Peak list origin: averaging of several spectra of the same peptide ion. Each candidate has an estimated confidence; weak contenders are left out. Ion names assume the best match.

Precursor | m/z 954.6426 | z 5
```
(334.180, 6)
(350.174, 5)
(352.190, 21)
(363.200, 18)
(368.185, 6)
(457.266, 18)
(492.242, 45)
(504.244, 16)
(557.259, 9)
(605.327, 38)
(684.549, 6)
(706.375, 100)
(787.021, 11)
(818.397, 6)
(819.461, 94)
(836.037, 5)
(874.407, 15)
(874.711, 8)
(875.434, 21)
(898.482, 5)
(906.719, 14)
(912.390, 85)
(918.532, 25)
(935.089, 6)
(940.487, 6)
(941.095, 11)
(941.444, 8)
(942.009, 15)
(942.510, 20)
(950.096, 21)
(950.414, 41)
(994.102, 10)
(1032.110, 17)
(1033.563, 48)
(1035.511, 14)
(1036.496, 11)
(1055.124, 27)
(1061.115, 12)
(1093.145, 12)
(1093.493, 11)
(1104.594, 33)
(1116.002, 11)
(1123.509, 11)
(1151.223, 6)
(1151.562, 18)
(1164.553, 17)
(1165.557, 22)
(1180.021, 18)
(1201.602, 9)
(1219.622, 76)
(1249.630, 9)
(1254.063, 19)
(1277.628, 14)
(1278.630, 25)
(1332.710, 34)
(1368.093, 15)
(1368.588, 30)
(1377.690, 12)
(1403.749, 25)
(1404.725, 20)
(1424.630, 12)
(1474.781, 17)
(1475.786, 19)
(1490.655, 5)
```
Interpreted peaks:
* 363.20 = y3 +TSR
* 492.24 = y4 +E
* 605.33 = y5 +I
* 706.38 = y6 +T
* 819.46 = y7 +I
* 918.53 = y8 +V
* 1033.56 = y9 +D
* 1104.59 = y10 +A
* 1219.62 = y11 +D
* 1332.71 = y12 +L
* 1403.75 = y13 +A
* 1474.78 = y14 +A
* 898.48 = b9
* 1180.02 = b20²⁺
* 787.02 = b20³⁺
* 836.04 = b21³⁺ +F
* 1368.59 = b23²⁺ +N(deam)D
* 950.41 = b24³⁺ +I
* 1490.66 = b25²⁺ +M
* 994.10 = b25³⁺
* 1201.60 = y11-H2O
* 457.27 = ITIE internal
* 1475.79 = y14 M+1
Peptide call: INAAVAKDDTQIHTHMC(cam)YC(cam)EFN(deam)DIMDSIAALDADVITIETSR (favoured, 70%) / IN(deam)AAVAKDDTQIHTHMC(cam)YC(cam)EFNDIMDSIAALDADVITIETSR (outside chance, 30%)
These differ only in where the modification sits.
Protein: 5-methyltetrahydropteroyltriglutamate--homocysteine methyltransferase (metE, P25665)
Residues: 627-668
Organism: Escherichia coli

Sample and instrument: This one is from Escherichia coli. Fragmentation = HCD.